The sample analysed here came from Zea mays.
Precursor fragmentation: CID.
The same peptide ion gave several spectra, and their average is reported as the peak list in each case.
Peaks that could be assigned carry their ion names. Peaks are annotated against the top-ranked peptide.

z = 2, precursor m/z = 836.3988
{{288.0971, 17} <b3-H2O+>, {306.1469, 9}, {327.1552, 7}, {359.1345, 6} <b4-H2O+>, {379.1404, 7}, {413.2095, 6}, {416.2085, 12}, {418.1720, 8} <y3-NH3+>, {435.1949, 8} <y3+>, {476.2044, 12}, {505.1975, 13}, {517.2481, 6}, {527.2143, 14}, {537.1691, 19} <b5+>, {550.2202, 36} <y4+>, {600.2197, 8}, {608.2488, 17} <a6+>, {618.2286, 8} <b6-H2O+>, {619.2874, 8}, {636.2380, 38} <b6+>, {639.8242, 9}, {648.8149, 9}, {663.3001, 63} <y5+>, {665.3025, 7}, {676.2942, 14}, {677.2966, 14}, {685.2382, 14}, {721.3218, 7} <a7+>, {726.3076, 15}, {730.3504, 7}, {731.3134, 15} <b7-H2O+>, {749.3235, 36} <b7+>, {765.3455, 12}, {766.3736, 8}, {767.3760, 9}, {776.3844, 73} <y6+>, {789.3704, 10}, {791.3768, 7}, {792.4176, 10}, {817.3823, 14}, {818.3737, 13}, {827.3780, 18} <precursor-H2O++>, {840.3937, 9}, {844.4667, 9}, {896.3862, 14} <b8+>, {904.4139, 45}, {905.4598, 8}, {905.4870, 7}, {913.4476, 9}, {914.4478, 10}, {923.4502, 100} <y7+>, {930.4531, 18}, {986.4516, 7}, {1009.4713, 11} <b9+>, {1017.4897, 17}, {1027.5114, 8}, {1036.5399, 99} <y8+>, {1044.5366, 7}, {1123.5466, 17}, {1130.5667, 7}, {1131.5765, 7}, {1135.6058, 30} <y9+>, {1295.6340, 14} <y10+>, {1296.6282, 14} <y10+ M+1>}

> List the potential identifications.
- MSSAC[+57.0215]VLFILDEMR - very strong, 99%

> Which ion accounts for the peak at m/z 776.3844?
The ion y6+ gives the peak at m/z 776.3844; it corresponds to the last 6 residues (ILDEMR), charge 1+.

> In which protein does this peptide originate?
Chalcone synthase WHP1 (WHP1, P24824), residues 340 to 353; it is shared, with other genes numbering 1.

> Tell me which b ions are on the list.
b5, b6, b7, b8 and b9.